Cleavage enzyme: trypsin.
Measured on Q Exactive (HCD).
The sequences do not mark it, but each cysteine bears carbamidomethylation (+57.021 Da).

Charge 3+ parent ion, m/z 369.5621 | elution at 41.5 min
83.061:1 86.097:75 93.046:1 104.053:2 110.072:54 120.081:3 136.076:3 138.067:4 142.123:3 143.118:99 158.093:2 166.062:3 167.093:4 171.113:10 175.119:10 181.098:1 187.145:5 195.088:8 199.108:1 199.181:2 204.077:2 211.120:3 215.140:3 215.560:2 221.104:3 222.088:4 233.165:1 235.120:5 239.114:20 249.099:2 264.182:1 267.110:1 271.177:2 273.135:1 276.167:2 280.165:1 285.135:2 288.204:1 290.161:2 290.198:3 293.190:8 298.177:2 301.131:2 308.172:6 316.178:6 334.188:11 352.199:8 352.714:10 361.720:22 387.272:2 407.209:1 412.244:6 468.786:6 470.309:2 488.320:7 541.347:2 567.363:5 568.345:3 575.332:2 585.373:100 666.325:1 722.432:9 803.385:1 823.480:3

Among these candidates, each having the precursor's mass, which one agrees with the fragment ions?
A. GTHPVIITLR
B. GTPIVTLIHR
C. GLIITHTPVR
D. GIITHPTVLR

Pick D, GIITHPTVLR.

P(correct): 0.99
Peak identities: 86.10 = L/I immonium, 110.07 = H immonium, 143.12 = a2, 158.09 = y1-NH3, 171.11 = b2, 175.12 = y1, 181.10 = internal PT-H2O, 187.15 = internal IT-CO, 199.11 = internal PT, 211.12 = internal TH-CO, 215.14 = internal IT, 221.10 = internal TH-H2O, 235.12 = internal HP, 239.11 = internal TH, 271.18 = y2-NH3, 280.17 = internal PTV-H2O, 288.20 = y2, 293.19 = y5++, 298.18 = internal PTV, 334.19 = internal ITH-H2O, 352.20 = internal ITH, 352.71 = y6-H2O++, 361.72 = y6++, 387.27 = y3, 412.24 = y7++, 468.79 = y8++, 470.31 = y4-H2O, 488.32 = y4, 567.36 = y5-H2O, 568.35 = y5-NH3, 585.37 = y5, 722.43 = y6, 823.48 = y7